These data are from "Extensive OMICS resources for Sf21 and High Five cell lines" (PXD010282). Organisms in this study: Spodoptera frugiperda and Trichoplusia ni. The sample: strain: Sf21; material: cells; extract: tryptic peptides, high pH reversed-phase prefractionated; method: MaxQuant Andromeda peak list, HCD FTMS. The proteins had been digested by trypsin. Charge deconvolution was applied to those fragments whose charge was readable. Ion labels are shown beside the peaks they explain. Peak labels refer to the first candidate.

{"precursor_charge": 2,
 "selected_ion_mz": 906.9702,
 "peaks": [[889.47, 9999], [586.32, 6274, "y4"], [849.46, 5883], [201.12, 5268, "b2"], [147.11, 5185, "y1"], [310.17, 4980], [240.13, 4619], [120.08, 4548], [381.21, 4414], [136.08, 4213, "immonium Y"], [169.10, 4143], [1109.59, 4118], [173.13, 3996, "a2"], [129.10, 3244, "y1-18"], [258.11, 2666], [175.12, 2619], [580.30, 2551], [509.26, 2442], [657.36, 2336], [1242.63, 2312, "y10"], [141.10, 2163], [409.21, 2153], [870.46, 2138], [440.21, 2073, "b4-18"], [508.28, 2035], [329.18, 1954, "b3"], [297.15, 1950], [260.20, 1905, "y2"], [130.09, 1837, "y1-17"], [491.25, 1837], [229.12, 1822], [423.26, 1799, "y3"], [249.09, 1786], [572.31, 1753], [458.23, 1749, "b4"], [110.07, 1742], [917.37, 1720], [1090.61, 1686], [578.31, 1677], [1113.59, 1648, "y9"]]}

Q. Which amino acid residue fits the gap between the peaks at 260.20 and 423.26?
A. Spacing 163.06 -> tyrosine (Y), residue mass 163.06.

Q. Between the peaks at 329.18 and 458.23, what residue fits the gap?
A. For a gap of 129.05, the match is glutamate (E), with residue mass 129.04.

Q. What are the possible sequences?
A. SLQELESQAQLYYLK - secure

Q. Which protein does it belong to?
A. ATP-dependent RNA helicase (SFRICE_006635, A0A2H1W1Y1, Spodoptera frugiperda), residues 706 to 720; the same sequence is also encoded elsewhere (other genes: 2).